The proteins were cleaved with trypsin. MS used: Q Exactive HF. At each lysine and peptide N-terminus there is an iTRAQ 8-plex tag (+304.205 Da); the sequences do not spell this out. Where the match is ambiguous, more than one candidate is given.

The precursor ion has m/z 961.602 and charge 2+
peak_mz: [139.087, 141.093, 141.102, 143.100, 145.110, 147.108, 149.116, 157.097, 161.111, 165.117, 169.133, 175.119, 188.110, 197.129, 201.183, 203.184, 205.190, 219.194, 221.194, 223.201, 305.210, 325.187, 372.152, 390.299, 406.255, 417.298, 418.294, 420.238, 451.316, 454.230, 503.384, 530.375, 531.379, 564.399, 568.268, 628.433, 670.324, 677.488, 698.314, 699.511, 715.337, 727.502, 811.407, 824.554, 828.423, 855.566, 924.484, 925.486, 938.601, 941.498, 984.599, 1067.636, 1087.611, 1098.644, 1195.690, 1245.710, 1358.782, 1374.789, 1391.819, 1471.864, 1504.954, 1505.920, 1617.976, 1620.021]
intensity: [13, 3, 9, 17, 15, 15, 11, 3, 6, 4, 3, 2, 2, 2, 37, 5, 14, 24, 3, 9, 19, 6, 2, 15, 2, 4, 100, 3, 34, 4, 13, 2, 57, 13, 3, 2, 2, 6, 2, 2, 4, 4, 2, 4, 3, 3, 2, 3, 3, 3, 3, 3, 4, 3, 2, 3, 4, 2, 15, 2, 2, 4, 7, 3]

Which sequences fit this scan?
LLPVQENFLLK (high)

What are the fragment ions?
{"b_1": 418.294, "b_2": 531.379, "y_1": 451.316, "cleaved tag": 305.210, "y_9": 1391.819, "a_1": 390.299, "y_2": 564.399, "a_2": 503.384, "internal-PVQ": 325.187, "y_3": 677.488, "internal-PVQE": 454.230, "b_9": 1358.782, "b_4": 727.502, "internal-PVQENF": 715.337, "y_4": 824.554, "y_5": 938.601, "b_8": 1245.710, "b_7": 1098.644, "b_5": 855.566, "internal-PVQEN": 568.268, "y_6": 1067.636, "internal-PV-CO": 169.133, "b_6": 984.599, "b_3": 628.433, "b_10": 1471.864, "y_7": 1195.690, "y_9-NH3": 1374.789, "internal-PV": 197.129, "internal-QEN": 372.152}

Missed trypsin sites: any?
None present.